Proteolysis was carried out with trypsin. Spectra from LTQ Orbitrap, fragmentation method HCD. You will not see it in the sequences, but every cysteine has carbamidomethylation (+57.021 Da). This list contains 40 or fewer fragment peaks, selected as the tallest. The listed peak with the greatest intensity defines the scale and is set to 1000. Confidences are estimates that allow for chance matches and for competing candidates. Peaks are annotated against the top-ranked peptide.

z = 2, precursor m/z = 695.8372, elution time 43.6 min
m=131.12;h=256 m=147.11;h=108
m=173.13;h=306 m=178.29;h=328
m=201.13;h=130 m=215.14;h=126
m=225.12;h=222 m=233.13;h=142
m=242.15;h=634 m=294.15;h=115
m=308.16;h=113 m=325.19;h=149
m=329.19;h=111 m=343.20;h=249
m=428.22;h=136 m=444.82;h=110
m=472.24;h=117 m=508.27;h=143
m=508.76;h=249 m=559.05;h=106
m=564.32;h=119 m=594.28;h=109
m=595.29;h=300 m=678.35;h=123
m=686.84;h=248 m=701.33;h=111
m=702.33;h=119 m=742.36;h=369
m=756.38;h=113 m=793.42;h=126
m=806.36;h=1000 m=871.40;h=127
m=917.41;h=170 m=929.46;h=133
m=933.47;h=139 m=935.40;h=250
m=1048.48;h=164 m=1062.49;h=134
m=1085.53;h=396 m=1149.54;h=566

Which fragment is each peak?
m/z 147.11: y1
m/z 215.14: int. TL
m/z 225.12: b2-NH3
m/z 242.15: b2
m/z 294.15: y2
m/z 325.19: b3-H2O
m/z 343.20: b3
m/z 472.24: int. QTLE
m/z 594.28: y4
m/z 686.84: p-H2O++
m/z 742.36: y6-CH4SO
m/z 806.36: y6
m/z 871.40: y7-CH4SO
m/z 935.40: y7
m/z 1048.48: y8
m/z 1085.53: y9-CH4SO
m/z 1149.54: y9

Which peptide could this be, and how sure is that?
IQTLEPDNWM(ox)K (99%)

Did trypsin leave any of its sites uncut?
No.

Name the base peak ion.
The ion y6 accounts for m/z 806.36: the last 6 residues (PDNWMK), charge 1+.

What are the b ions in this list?
b2 and b3.